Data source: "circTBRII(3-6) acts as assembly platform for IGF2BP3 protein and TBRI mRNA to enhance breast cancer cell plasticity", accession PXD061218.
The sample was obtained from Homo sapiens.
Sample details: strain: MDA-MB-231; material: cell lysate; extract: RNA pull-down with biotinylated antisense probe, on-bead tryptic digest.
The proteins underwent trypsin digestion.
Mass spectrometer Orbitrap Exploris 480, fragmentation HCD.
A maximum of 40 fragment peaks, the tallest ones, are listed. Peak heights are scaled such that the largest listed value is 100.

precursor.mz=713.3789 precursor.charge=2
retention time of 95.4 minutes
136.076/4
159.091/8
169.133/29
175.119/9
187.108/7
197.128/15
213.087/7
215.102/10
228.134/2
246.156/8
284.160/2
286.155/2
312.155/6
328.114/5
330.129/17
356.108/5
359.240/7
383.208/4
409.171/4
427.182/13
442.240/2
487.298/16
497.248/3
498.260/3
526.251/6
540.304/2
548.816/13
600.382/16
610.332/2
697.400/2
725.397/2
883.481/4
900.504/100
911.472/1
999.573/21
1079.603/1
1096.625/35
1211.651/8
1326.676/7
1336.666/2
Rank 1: VDDPVWNIQIAR - confident
Elemental formula: C64H100N18O19
Theoretical neutral mass: 1424.7412 Da
Precursor mass error: +1.4 ppm
Intensity explained: 95%
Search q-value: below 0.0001
Protein match: CST complex subunit STN1 (STN1, Q9H668)
Residues: 155-166
Species: Homo sapiens
Precursor neutral mass: 1424.743 Da
Annotated peaks:
* 159.091 = imm(W)
* 169.133 = internal PV-CO
* 175.119 = y1
* 187.108 = a2
* 197.128 = internal PV
* 213.087 = internal DP
* 215.102 = b2
* 228.134 = internal NI
* 246.156 = y2
* 286.155 = internal VW
* 312.155 = internal DPV
* 328.114 = internal DDP
* 330.129 = b3
* 359.240 = y3
* 383.208 = internal PVW
* 409.171 = b4-H2O
* 427.182 = b4
* 442.240 = y7-NH3 2+
* 487.298 = y4
* 497.248 = internal PVWN
* 526.251 = b5
* 540.304 = y9-NH3 2+
* 548.816 = y9 2+
* 600.382 = y5
* 610.332 = internal PVWNI
* 697.400 = y6-NH3
* 883.481 = y7-NH3
* 900.504 = y7
* 999.573 = y8
* 1079.603 = y9-NH3
* 1096.625 = y9
* 1211.651 = y10
* 1326.676 = y11